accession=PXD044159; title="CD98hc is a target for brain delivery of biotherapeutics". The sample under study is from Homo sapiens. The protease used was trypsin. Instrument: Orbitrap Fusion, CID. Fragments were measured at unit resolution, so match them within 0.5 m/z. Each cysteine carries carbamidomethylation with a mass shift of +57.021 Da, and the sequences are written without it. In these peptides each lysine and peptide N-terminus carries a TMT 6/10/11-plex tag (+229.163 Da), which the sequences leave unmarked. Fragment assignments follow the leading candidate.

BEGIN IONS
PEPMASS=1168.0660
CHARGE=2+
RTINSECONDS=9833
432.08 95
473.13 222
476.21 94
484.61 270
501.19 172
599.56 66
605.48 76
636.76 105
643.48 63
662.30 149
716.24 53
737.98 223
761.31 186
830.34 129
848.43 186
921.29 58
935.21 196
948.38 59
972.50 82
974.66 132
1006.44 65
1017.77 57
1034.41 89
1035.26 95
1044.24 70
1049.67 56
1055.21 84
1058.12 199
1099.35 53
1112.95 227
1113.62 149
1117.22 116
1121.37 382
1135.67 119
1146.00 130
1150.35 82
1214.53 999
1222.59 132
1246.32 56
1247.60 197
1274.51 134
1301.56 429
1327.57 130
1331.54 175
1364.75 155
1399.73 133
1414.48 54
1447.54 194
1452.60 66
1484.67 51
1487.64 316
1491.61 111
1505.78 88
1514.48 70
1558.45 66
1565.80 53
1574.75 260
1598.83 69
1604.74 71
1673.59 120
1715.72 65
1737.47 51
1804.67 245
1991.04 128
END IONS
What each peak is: 501.19 [y3 +YYR], 921.29 [y7], 1214.53 [y10 +PPV], 1301.56 [y11 +S], 1487.64 [y12 +W], 1574.75 [y13 +S], 1804.67 [y15 +MV], 1991.04 [y17 +SV], 432.08 [b2 +DS], 662.30 [b4 +VM], 761.31 [b5 +V], 848.43 [b6 +S], 1034.41 [b7 +W], 1121.37 [b8 +S], 1099.35 [y9-H2O], 830.34 [b6-H2O], 1006.44 [a7]
Suggested sequence: DSVMVSWSPPVASFDYYR (prob. 99%)
Mods: only the fixed ones
Chemical formula: C105[13C]4H156N23[15N]O31S
Calculated monoisotopic mass: 2334.1194 Da
Error: -0.8 ppm
Bonds covered: 10 of 17
Protein match: Tenascin-R (TNR, Q92752)
Position in protein: 878-895
Species: Homo sapiens
Residues whose order the peaks leave open: P9-V11, A12-D15, Y16-R18